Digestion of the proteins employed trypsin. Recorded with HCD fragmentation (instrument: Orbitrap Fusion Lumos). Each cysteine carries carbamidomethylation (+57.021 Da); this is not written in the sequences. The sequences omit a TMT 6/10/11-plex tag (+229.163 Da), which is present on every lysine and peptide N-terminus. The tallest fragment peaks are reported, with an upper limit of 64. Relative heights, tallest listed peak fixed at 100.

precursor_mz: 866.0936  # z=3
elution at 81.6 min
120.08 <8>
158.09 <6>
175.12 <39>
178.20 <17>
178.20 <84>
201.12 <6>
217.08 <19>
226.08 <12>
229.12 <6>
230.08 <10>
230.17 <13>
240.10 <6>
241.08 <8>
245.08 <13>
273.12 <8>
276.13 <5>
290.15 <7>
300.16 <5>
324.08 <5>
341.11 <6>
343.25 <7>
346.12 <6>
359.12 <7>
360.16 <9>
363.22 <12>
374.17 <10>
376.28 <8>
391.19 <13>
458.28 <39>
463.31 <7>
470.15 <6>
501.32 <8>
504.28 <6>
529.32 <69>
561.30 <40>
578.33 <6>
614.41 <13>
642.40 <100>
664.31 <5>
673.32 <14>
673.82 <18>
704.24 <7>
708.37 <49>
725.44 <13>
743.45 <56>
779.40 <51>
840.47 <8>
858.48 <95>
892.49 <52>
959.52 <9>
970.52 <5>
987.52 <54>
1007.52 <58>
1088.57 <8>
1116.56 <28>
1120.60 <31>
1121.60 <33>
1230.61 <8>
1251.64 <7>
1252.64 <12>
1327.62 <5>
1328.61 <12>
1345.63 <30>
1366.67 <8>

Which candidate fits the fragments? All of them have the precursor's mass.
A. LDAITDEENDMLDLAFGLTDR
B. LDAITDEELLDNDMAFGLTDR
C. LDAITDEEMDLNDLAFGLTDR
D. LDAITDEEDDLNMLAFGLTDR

Answer: A

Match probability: 99%
Interpreted peaks:
| m/z | ion |
|---|---|
| 120.08 | F immonium |
| 158.09 | y1-NH3+ |
| 175.12 | y1+ |
| 201.12 | LD-CO internal |
| 217.08 | TD internal |
| 229.12 | LD internal |
| 230.08 | ND internal |
| 230.17 | tag ion |
| 245.08 | DE internal |
| 273.12 | y2-NH3+ |
| 276.13 | AFG internal |
| 290.15 | y2+ |
| 300.16 | DAI internal |
| 341.11 | END-H2O internal |
| 343.25 | b1+ |
| 346.12 | TDE internal |
| 359.12 | END internal |
| 360.16 | DML internal |
| 374.17 | y3-NH3+ |
| 391.19 | y3+ |
| 458.28 | b2+ |
| 501.32 | a3+ |
| 504.28 | y4+ |
| 529.32 | b3+ |
| 561.30 | y5+ |
| 614.41 | a4+ |
| 642.40 | b4+ |
| 708.37 | y6+ |
| 725.44 | b5-H2O+ |
| 743.45 | b5+ |
| 779.40 | y7+ |
| 840.47 | b6-H2O+ |
| 858.48 | b6+ |
| 892.49 | y8+ |
| 959.52 | a7+ |
| 987.52 | b7+ |
| 1007.52 | y9+ |
| 1088.57 | a8+ |
| 1116.56 | b8+ |
| 1120.60 | y10+ |
| 1121.60 | y10+ 13C |
| 1230.61 | b9+ |
| 1251.64 | y11+ |
| 1327.62 | b10-H2O+ |
| 1328.61 | b10-NH3+ |
| 1345.63 | b10+ |
| 1366.67 | y12+ |